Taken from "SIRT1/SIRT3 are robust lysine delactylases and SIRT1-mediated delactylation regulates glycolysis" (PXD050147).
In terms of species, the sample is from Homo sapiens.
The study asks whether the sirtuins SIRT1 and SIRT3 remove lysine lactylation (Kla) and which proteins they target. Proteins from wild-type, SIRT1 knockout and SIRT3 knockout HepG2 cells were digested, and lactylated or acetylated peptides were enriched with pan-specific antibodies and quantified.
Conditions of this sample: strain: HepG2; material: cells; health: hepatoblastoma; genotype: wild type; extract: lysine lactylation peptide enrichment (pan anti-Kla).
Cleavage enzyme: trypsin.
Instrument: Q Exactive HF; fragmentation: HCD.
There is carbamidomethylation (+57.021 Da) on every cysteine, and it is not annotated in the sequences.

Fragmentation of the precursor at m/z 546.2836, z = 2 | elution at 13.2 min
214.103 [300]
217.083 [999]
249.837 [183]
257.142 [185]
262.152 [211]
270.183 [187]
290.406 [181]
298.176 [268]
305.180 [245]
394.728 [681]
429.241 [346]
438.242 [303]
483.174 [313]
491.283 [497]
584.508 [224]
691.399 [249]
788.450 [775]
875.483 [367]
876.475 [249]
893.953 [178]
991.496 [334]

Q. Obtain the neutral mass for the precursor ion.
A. 1090.553 Da = 2 × (m/z − 1.00728).

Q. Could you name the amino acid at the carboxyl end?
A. Lysine (K)

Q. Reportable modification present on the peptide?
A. Yes. To report: lactylation on K5.

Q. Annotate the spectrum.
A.
y3: 305.180
y5: 491.283
y6: 691.399
y7: 788.450
y7^2: 394.728
y8: 875.483
y8^2: 438.242
b2: 217.083
y8-H2O^2: 429.241
internal-PK[Lactyl]-CO: 270.183
internal-PK[Lactyl]: 298.176

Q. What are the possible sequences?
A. TDSPK[Lactyl]SVASK, 0.90

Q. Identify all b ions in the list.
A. b2.